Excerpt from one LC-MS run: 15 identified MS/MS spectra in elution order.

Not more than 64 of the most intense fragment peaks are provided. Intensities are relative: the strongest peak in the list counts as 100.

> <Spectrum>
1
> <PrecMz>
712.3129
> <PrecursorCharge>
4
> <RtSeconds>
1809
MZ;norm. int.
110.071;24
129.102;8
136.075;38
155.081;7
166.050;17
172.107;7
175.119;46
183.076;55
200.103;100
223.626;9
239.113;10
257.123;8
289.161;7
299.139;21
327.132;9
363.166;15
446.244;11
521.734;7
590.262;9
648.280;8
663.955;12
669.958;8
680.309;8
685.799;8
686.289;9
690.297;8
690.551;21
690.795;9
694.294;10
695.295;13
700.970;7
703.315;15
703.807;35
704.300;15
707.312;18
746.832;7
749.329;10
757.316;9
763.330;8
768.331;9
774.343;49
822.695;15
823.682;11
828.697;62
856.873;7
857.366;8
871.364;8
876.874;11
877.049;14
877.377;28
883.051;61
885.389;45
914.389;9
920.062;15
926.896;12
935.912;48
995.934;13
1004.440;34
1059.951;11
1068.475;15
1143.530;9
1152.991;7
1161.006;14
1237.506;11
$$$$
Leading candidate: AQYYGQQHTGGYGQQHTGGEHDRDR, 0.99
Molecular formula: C118H168N42O42
Calculated mass: 2845.2301 Da
Matched intensity: 65%
Backbone bonds with an ion: 13 of 24
Source protein: Oleosin Bn-III (P29110)
Residues: 163-187
Precursor neutral mass: 2845.222 Da
Residues whose order the peaks leave open: A1-Q2, G5-Q6, G11-Y12, G13-Q15, T17-D22, R23-D24
Matched peaks:
y1: 175.119
y3: 446.244
y3++: 223.626
y9++: 521.734
y10++: 590.262
y13++: 746.832
y15++: 856.873
y16++: 885.389
y17++: 935.912
y18++: 1004.440
y18+++: 669.958
y19++: 1068.475
y21++: 1161.006
y21+++: 774.343
y22+++: 828.697
y23+++: 883.051
b2: 200.103
b3: 363.166
y16-NH3++: 876.874
y17-H2O++: 926.896
y18-NH3++: 995.934
y19-NH3++: 1059.951
b2-NH3: 183.076
a2: 172.107
internal-HT: 239.113
internal-QQ: 257.123
internal-YY-CO: 299.139
internal-YY: 327.132
imm. H: 110.071
imm. Y: 136.075

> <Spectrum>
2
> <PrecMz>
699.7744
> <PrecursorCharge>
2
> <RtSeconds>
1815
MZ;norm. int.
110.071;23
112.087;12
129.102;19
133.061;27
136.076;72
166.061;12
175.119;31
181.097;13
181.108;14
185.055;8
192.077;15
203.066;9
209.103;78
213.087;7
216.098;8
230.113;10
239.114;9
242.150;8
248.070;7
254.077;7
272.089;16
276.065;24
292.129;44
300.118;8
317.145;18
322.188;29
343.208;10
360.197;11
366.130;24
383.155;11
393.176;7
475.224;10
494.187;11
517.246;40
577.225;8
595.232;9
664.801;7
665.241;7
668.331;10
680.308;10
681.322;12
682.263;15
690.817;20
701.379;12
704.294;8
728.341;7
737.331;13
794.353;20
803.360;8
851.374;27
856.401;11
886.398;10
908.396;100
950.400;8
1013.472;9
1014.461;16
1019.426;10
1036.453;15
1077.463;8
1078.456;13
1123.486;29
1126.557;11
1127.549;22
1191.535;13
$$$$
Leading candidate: DC(+57.02)SQGGGGYGGGGGGR, 0.99
Molecular formula: C52H79N21O23S
Calculated mass: 1397.5378 Da
Matched intensity: 37%
Backbone bonds with an ion: 9 of 15
Precursor neutral mass: 1397.534 Da
Residues whose order the peaks leave open: D1-C2
Matched peaks:
y1: 175.119
y7: 517.246
y8: 680.308
y9: 737.331
y10: 794.353
y11: 851.374
y12: 908.396
y13: 1036.453
y14: 1123.486
b2: 276.065
y13-NH3: 1019.426
a2: 248.070
imm. R-NH3: 112.087
imm. Y: 136.076

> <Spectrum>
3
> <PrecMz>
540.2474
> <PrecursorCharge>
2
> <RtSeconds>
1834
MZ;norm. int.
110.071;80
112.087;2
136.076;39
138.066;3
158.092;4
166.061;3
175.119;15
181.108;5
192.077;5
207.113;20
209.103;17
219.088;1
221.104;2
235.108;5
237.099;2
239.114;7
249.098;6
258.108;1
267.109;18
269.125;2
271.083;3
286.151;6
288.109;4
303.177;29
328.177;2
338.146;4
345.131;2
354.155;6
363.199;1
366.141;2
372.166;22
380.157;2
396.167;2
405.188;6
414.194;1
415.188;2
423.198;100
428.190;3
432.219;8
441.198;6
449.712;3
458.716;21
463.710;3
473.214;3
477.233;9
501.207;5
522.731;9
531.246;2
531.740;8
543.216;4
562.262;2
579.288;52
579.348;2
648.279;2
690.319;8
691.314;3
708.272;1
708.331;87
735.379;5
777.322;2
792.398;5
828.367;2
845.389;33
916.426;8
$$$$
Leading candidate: YAHEFEQR, 0.99
Molecular formula: C48H66N14O15
Calculated mass: 1078.4832 Da
Matched intensity: 88%
Backbone bonds with an ion: 7 of 7
Precursor neutral mass: 1078.480 Da
Residues whose order the peaks leave open: none
Matched peaks:
y1: 175.119
y2: 303.177
y3: 432.219
y4: 579.288
y5: 708.331
y6: 845.389
y6++: 423.198
y7: 916.426
y7++: 458.716
b2: 235.108
b3: 372.166
b4: 501.207
b5: 648.279
b6: 777.322
y1-NH3: 158.092
y2-NH3: 286.151
y4-NH3: 562.262
y5-H2O: 690.319
y6-NH3: 828.367
y6-H2O++: 414.194
y7-H2O++: 449.712
b3-H2O: 354.155
b6-H2O++: 380.157
a2: 207.113
a4: 473.214
prec-H2O++: 531.246
prec-NH3++: 531.740
internal-AH-CO: 181.108
internal-AH: 209.103
internal-HE-CO: 239.114
internal-HE-H2O: 249.098
internal-EQ: 258.108
internal-HE: 267.109
internal-AHE: 338.146
internal-HEFE: 543.216
imm. H: 110.071
imm. R-NH3: 112.087
imm. Y: 136.076

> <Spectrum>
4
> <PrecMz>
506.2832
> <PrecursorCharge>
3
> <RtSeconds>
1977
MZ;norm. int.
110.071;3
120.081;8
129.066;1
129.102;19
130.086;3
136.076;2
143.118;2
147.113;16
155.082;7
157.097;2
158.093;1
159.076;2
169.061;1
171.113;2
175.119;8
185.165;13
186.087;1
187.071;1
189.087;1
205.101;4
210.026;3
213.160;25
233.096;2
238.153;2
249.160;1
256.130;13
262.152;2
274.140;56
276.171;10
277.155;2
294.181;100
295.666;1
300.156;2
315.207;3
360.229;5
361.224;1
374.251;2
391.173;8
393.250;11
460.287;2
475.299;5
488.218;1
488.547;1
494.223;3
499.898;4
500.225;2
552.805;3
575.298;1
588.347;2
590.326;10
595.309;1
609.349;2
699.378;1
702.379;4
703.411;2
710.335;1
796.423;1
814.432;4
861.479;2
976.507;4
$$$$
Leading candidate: LGELKDSAIDTAKR, 0.90
Molecular formula: C64H113N19O23
Calculated mass: 1515.8257 Da
Matched intensity: 14%
Backbone bonds with an ion: 11 of 13
Precursor neutral mass: 1515.828 Da
Residues whose order the peaks leave open: S7-A8, A12-K13
Matched peaks:
y1: 175.119
y3: 374.251
y4: 475.299
y4++: 238.153
y5: 590.326
y5++: 295.666
y6: 703.411
y8: 861.479
y9: 976.507
y10++: 552.805
y11++: 609.349
y13++: 702.379
b2: 171.113
b3: 300.156
b8: 814.432
y1-NH3: 158.093
b8-H2O: 796.423
a2: 143.118

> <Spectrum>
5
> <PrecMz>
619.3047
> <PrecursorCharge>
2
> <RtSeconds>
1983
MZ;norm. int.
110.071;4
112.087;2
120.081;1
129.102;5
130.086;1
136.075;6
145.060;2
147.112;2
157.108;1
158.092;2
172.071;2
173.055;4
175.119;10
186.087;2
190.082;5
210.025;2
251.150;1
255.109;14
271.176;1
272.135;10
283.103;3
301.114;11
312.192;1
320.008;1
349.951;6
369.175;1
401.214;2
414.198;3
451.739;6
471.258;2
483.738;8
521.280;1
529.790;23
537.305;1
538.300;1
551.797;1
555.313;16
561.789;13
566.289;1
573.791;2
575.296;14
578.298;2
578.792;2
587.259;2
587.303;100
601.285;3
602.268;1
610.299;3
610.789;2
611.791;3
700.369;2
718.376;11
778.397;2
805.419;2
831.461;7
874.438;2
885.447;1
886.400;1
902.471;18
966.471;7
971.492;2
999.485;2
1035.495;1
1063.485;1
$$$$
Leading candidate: DRPPM(+15.99)SYSLR, 0.90
Molecular formula: C52H84N16O17S
Calculated mass: 1236.5921 Da
Matched intensity: 62%
Backbone bonds with an ion: 4 of 9
Precursor neutral mass: 1236.595 Da
Residues whose order the peaks leave open: P3-S6, Y7-L9
Matched peaks:
y1: 175.119
y4: 538.300
y8: 966.471
y8++: 483.738
y9++: 561.789
b2: 272.135
b9: 1063.485
y1-H2O: 157.108
y1-NH3: 158.092
y2-NH3: 271.176
y7-CH4SO: 805.419
y8-CH4SO: 902.471
y8-CH4SO++: 451.739
y9-CH4SO++: 529.790
b2-NH3: 255.109
b8-CH4SO: 886.400
b9-CH4SO: 999.485
a9: 1035.495
prec-CH4SO++: 587.303
prec-H2O++: 610.299
prec-NH3++: 610.789
imm. R-NH3: 112.087
imm. Y: 136.075

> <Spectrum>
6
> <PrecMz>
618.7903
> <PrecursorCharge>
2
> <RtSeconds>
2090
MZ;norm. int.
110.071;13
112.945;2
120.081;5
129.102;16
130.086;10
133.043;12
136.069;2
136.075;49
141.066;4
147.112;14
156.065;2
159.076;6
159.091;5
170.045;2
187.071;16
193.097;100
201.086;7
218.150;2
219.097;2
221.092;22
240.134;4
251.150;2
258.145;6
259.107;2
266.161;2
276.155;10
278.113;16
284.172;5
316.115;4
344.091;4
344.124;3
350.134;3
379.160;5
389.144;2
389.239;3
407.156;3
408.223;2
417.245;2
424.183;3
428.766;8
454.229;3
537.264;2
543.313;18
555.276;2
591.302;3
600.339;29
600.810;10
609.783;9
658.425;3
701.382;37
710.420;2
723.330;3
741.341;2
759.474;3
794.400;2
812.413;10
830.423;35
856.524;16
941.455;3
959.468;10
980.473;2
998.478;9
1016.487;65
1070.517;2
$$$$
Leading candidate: GYGEETGPGLEK, 0.99
Molecular formula: C53H81N13O21
Calculated mass: 1235.5670 Da
Matched intensity: 78%
Backbone bonds with an ion: 9 of 11
Precursor neutral mass: 1235.566 Da
Residues whose order the peaks leave open: G1-Y2, P8-G9
Matched peaks:
y1: 147.112
y2: 276.155
y3: 389.239
y5: 543.313
y6: 600.339
y7: 701.382
y8: 830.423
y9: 959.468
y10: 1016.487
b2: 221.092
b3: 278.113
b4: 407.156
y1-H2O: 129.102
y1-NH3: 130.086
y2-H2O: 258.145
y8-H2O: 812.413
y9-H2O: 941.455
y10-H2O: 998.478
b4-H2O: 389.144
a2: 193.097
a4: 379.160
prec-H2O++: 609.783
internal-TG-H2O: 141.066
internal-TG: 159.076
internal-GE: 187.071
internal-GEE: 316.115
internal-YGE: 350.134
imm. Y: 136.075

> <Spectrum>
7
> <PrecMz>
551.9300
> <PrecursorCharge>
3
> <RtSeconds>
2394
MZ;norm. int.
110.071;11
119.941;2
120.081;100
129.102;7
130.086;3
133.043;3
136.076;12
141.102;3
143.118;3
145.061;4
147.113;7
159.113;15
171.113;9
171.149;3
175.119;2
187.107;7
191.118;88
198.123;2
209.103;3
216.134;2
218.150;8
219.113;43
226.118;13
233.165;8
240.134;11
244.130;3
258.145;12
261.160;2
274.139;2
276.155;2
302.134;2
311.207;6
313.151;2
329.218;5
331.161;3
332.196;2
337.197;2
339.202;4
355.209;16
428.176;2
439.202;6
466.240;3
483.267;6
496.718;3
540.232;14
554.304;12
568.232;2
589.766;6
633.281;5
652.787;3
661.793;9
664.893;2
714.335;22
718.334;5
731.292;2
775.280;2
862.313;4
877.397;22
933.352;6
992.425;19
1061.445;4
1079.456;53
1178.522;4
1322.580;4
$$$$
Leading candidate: AFLGSVSDYC(+57.02)AQHAK, 0.99
Molecular formula: C72H108N20O23S
Calculated mass: 1652.7617 Da
Matched intensity: 92%
Backbone bonds with an ion: 13 of 14
Source protein: (rape) hypothetical protein (DARMORV10_A07P24140.1, A0A816Z259)
Residues: 163-177
Precursor neutral mass: 1652.768 Da
Residues whose order the peaks leave open: A1-F2
Matched peaks:
y1: 147.113
y2: 218.150
y3: 355.209
y4: 483.267
y5: 554.304
y6: 714.335
y7: 877.397
y7++: 439.202
y8: 992.425
y8++: 496.718
y9: 1079.456
y9++: 540.232
y10: 1178.522
y10++: 589.766
y11++: 633.281
y12: 1322.580
y12++: 661.793
y13++: 718.334
b2: 219.113
b3: 332.196
y1-H2O: 129.102
y1-NH3: 130.086
y3-H2O: 337.197
y4-NH3: 466.240
y9-H2O: 1061.445
y12-H2O++: 652.787
a2: 191.118
internal-LG-CO: 143.118
internal-GS: 145.061
internal-SV-CO: 159.113
internal-LG: 171.113
internal-SV: 187.107
internal-HA: 209.103
internal-GSV-H2O: 226.118
internal-FL-CO: 233.165
internal-LGS-H2O: 240.134
internal-GSV: 244.130
internal-LGS: 258.145
internal-FL: 261.160
internal-SVS: 274.139
internal-VSD: 302.134
internal-GSVS: 331.161
imm. H: 110.071
imm. F: 120.081
imm. C(cam): 133.043
imm. Y: 136.076

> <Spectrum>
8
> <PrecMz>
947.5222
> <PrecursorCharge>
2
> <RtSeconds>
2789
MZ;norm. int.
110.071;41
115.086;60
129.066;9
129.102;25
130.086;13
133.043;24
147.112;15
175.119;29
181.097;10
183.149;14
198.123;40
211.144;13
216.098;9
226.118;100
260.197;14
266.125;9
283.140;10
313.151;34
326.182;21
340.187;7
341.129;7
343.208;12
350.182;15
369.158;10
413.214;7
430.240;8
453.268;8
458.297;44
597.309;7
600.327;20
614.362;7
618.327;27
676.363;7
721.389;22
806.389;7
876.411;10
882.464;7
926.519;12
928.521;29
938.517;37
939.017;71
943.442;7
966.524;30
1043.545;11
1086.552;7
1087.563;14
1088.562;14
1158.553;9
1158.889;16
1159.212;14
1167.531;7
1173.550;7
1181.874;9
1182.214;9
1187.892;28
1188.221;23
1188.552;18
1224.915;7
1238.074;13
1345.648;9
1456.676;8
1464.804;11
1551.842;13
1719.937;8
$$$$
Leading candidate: IPLELERDQSVALSPAR, 0.99
Molecular formula: C82H140N24O27
Calculated mass: 1893.0320 Da
Matched intensity: 34%
Backbone bonds with an ion: 10 of 16
Precursor neutral mass: 1893.030 Da
Residues whose order the peaks leave open: I1-P2, L3-E4, L5-E6, Q9-V11, P15-A16
Matched peaks:
y1: 175.119
y3: 343.208
y4: 430.240
y6: 614.362
y9: 928.521
y10: 1043.545
y11++: 600.327
y13++: 721.389
b2: 211.144
b4: 453.268
b8: 966.524
b12++: 676.363
b13: 1464.804
b14: 1551.842
b16: 1719.937
y3-NH3: 326.182
y4-NH3: 413.214
y16-NH3++: 882.464
a2: 183.149
prec-H2O++: 938.517
prec-NH3++: 939.017
internal-PLE: 340.187
Probable second peptide in the scan: PQSPQQRPPLLQQC(+57.02)C(+57.02)NELHQEEPLC(+57.02)VC(+57.02)PTLK (4+), giving y1 147.112, b2 226.118, y2 260.197, b3 313.151, y4 458.297, y5 618.327, y9 1087.563, y11 1345.648

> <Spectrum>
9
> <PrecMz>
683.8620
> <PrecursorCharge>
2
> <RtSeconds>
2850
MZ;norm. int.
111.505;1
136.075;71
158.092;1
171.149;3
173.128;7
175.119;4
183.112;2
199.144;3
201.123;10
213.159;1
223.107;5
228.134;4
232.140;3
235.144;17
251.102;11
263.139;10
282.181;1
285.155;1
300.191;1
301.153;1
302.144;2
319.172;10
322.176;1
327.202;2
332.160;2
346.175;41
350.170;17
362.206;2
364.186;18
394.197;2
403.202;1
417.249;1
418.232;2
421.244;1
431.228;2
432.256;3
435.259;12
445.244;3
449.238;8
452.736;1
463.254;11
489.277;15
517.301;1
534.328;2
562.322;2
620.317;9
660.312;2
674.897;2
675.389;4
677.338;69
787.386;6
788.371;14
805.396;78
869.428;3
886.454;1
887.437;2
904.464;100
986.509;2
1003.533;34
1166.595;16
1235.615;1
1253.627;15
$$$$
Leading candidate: ISYVVQGMGISGR, 0.99
Molecular formula: C59H99N17O18S
Calculated mass: 1365.7075 Da
Matched intensity: 97%
Backbone bonds with an ion: 12 of 12
Precursor neutral mass: 1365.709 Da
Residues whose order the peaks leave open: none
Matched peaks:
y1: 175.119
y2: 232.140
y3: 319.172
y4: 432.256
y5: 489.277
y6: 620.317
y7: 677.338
y8: 805.396
y8++: 403.202
y9: 904.464
y9++: 452.736
y10: 1003.533
y11: 1166.595
y12: 1253.627
b2: 201.123
b3: 364.186
b4: 463.254
b5: 562.322
y1-NH3: 158.092
y3-NH3: 302.144
y7-NH3: 660.312
y8-H2O: 787.386
y8-NH3: 788.371
y8-H2O++: 394.197
y9-H2O: 886.454
y9-NH3: 887.437
y10-NH3: 986.509
y12-H2O: 1235.615
b2-H2O: 183.112
b3-H2O: 346.175
b4-H2O: 445.244
a2: 173.128
a4: 435.259
a5: 534.328
internal-VV-CO: 171.149
internal-VV: 199.144
internal-SY-CO: 223.107
internal-VQ: 228.134
internal-YV-CO: 235.144
internal-SY: 251.102
internal-YV: 263.139
internal-VQG: 285.155
internal-VVQ: 327.202
internal-SYV-H2O: 332.160
internal-SYV: 350.170
internal-YVV: 362.206
internal-SYVV: 449.238
imm. Y: 136.075

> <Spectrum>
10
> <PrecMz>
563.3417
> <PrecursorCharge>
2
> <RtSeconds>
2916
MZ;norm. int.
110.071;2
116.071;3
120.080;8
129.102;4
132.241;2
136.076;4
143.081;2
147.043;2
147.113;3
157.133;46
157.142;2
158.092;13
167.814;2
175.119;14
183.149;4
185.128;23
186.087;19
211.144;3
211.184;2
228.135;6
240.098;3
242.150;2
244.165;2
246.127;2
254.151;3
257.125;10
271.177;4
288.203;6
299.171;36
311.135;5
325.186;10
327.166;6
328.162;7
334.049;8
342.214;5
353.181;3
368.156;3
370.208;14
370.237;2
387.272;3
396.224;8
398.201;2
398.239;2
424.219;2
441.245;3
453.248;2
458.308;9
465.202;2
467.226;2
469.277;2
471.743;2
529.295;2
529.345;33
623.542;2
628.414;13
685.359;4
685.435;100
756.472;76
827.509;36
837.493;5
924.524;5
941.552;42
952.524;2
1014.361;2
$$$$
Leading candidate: ALNAAGVAAVLR, 0.99
Molecular formula: C49H88N16O14
Calculated mass: 1124.6666 Da
Matched intensity: 80%
Backbone bonds with an ion: 10 of 11
Precursor neutral mass: 1124.669 Da
Residues whose order the peaks leave open: A1-L2
Matched peaks:
y1: 175.119
y2: 288.203
y3: 387.272
y4: 458.308
y5: 529.345
y6: 628.414
y7: 685.435
y8: 756.472
y9: 827.509
y10: 941.552
b2: 185.128
b3: 299.171
b4: 370.208
b5: 441.245
y1-NH3: 158.092
y10-NH3: 924.524
b4-NH3: 353.181
b5-NH3: 424.219
a2: 157.133
a3: 271.177
a4: 342.214
internal-AA: 143.081
internal-NA: 186.087
internal-LN: 228.135
internal-VAA: 242.150
internal-NAA: 257.125

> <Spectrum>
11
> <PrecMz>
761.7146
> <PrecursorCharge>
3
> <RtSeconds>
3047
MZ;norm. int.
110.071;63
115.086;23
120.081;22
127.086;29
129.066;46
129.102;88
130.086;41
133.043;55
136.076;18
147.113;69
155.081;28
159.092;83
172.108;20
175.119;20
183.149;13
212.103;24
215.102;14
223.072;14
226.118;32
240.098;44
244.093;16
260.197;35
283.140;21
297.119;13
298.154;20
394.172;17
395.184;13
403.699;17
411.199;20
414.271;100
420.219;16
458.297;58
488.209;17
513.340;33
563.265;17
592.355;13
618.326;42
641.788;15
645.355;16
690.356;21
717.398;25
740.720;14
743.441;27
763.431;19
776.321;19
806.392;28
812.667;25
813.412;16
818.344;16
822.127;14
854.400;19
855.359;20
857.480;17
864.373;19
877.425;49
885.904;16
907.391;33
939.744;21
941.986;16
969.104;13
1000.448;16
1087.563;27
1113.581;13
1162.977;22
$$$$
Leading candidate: VDWKETAEGHEIM(+15.99)LDVPGLK, 0.90
Molecular formula: C101H159N25O33S
Calculated mass: 2282.1253 Da
Matched intensity: 34%
Backbone bonds with an ion: 8 of 19
Precursor neutral mass: 2282.122 Da
Residues whose order the peaks leave open: V1-D2, K4-E5, T6-E11, I12-D15, P17-G18
Matched peaks:
y1: 147.113
y2: 260.197
y4: 414.271
y5: 513.340
y15++: 813.412
y17++: 941.986
b2: 215.102
b11++: 641.788
b15++: 885.904
y1-H2O: 129.102
y1-NH3: 130.086
y10-NH3: 1113.581
imm. H: 110.071
imm. W: 159.092

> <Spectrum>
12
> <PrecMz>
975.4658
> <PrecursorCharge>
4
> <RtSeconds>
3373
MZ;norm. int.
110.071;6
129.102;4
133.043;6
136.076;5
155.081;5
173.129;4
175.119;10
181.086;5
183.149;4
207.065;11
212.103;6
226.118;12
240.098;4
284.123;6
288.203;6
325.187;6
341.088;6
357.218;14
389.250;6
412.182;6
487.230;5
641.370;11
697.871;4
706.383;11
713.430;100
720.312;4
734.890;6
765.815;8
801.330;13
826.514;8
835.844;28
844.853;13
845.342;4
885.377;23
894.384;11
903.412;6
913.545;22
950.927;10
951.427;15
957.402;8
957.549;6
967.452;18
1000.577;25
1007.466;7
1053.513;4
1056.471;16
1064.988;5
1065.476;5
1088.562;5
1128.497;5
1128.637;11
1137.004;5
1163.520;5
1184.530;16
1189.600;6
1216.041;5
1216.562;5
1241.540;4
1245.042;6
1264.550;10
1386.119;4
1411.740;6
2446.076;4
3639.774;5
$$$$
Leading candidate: IHFHDC(+57.02)FVQGC(+57.02)EASVLLDGSASGPGEQSSIPNLTLR, 0.99
Molecular formula: C167H260N48O56S2
Calculated mass: 3897.8414 Da
Matched intensity: 75%
Backbone bonds with an ion: 22 of 35
Precursor neutral mass: 3897.834 Da
Residues whose order the peaks leave open: I1-F7, C11-E12, G19-S20, A21-S22, P24-E26, P31-L33
Matched peaks:
y1: 175.119
y2: 288.203
y3: 389.250
y6: 713.430
y6++: 357.218
y7: 826.514
y8: 913.545
y9: 1000.577
y10: 1128.637
y13: 1411.740
y13++: 706.383
y14++: 734.890
b7: 957.402
b8: 1056.471
b9: 1184.530
b10: 1241.540
b12++: 765.815
b13++: 801.330
b14++: 844.853
b15++: 894.384
b16++: 950.927
b17++: 1007.466
b18++: 1064.988
b20++: 1137.004
b22++: 1216.041
b26++: 1386.119
y13-NH3++: 697.871
b14-H2O++: 835.844
b15-H2O++: 885.377
b20-NH3++: 1128.497
b21-H2O++: 1163.520
internal-GP: 155.081
internal-PN: 212.103
internal-PGE: 284.123
internal-IPN: 325.187
internal-PGEQ: 412.182
imm. H: 110.071
imm. C(cam): 133.043
b16++ iso1: 951.427

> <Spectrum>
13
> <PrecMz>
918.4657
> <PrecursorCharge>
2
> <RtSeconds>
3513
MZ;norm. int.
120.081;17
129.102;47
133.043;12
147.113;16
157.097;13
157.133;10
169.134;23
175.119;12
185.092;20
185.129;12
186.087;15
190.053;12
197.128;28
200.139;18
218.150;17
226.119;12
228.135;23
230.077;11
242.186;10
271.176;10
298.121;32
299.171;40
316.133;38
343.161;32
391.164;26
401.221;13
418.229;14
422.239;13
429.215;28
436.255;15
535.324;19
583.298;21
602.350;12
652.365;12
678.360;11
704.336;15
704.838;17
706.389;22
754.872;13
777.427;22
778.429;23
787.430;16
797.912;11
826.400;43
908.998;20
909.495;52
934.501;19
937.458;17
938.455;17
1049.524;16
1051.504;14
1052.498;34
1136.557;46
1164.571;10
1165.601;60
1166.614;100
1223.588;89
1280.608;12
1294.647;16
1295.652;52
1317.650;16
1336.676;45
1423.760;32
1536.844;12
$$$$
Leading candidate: IAPSMLSSDFANLAAEAK, 0.99
Molecular formula: C80H130N20O27S
Calculated mass: 1834.9135 Da
Matched intensity: 40%
Backbone bonds with an ion: 11 of 17
Precursor neutral mass: 1834.917 Da
Residues whose order the peaks leave open: I1-A2, P3-M5, A11-N12, L13-A14, A15-E16
Matched peaks:
y1: 147.113
y2: 218.150
y4: 418.229
y6: 602.350
y8: 787.430
y9: 934.501
y10: 1049.524
y11: 1136.557
y12: 1223.588
y13: 1336.676
y16++: 826.400
b2: 185.129
y1-H2O: 129.102
y2-H2O: 200.139
a2: 157.133
internal-PSM-H2O: 298.121
internal-ANL: 299.171
internal-PSM: 316.133
internal-AAEA: 343.161
internal-PSML: 429.215
imm. F: 120.081

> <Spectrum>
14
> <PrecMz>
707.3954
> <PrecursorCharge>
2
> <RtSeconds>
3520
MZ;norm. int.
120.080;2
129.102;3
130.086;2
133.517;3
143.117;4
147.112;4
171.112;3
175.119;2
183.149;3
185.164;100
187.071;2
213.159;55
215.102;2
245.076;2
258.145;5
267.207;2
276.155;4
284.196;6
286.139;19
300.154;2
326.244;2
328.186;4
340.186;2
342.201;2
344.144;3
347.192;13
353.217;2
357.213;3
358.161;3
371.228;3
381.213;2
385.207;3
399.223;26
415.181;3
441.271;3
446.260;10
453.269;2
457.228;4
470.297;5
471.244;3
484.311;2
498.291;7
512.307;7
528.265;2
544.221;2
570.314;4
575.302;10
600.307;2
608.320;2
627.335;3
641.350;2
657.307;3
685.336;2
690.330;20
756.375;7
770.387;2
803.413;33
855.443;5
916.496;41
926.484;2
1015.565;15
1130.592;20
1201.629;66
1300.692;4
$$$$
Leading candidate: LVADVLLDEVAEK, 0.99
Molecular formula: C63H108N14O22
Calculated mass: 1412.7763 Da
Matched intensity: 88%
Backbone bonds with an ion: 12 of 12
Precursor neutral mass: 1412.776 Da
Residues whose order the peaks leave open: none
Matched peaks:
y1: 147.112
y2: 276.155
y3: 347.192
y4: 446.260
y5: 575.302
y6: 690.330
y7: 803.413
y8: 916.496
y9: 1015.565
y10: 1130.592
y11: 1201.629
y12: 1300.692
b2: 213.159
b3: 284.196
b4: 399.223
b5: 498.291
y1-H2O: 129.102
y1-NH3: 130.086
y2-H2O: 258.145
b4-H2O: 381.213
a2: 185.164
a4: 371.228
a5: 470.297
internal-VA-CO: 143.117
internal-VA: 171.112
internal-AD: 187.071
internal-DV: 215.102
internal-DE: 245.076
internal-VAD: 286.139
internal-EVA: 300.154
internal-VLL: 326.244
internal-DVL: 328.186
internal-LLD: 342.201
internal-DEV: 344.144
internal-LDE: 358.161
internal-VADV: 385.207
internal-DEVA: 415.181
internal-DVLL: 441.271
internal-LDEV: 457.228
internal-LLDE: 471.244

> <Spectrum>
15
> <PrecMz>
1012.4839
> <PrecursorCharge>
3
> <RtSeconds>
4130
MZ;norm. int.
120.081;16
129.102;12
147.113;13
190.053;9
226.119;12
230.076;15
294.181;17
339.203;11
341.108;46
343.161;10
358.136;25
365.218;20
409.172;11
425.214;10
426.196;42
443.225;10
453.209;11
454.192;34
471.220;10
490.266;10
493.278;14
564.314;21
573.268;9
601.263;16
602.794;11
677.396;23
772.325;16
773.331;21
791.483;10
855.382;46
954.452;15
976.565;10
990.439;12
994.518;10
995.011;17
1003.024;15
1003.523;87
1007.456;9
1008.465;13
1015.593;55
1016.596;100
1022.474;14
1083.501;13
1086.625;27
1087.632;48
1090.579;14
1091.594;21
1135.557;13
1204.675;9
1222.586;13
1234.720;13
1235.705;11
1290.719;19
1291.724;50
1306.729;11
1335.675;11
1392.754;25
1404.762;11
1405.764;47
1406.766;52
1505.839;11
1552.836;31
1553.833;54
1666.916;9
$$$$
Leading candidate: (+42.01)-M(+15.99)DFGRFPIISILEDM(+15.99)LEVPEEHSEK, 0.90
Molecular formula: C134H207N31O45S2
Calculated mass: 3034.4304 Da
Matched intensity: 13%
Backbone bonds with an ion: 9 of 24
Precursor neutral mass: 3034.430 Da
Residues whose order the peaks leave open: D2-I8, L12-L16, P19-E24
Matched peaks:
y1: 147.113
y7: 855.382
y8: 954.452
y9: 1083.501
b1: 190.053
b8: 1022.474
b9: 1135.557
b10: 1222.586
b11: 1335.675
y1-H2O: 129.102
b10-H2O++: 602.794
imm. F: 120.081

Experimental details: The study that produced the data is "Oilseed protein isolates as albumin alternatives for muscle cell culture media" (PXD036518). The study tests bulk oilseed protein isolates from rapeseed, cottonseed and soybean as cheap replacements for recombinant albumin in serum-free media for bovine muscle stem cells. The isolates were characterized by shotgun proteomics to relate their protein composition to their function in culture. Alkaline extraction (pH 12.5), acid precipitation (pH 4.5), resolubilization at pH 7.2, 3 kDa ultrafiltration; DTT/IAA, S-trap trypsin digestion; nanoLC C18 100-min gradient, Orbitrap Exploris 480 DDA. Conditions of this sample: organism: Brassica napus; material: rapeseed protein isolate; extract: alkaline extraction, acid precipitation, soluble at pH 7.2, ultrafiltration 3 kDa. Cleavage enzyme: trypsin. Setup: Orbitrap Exploris 480, HCD.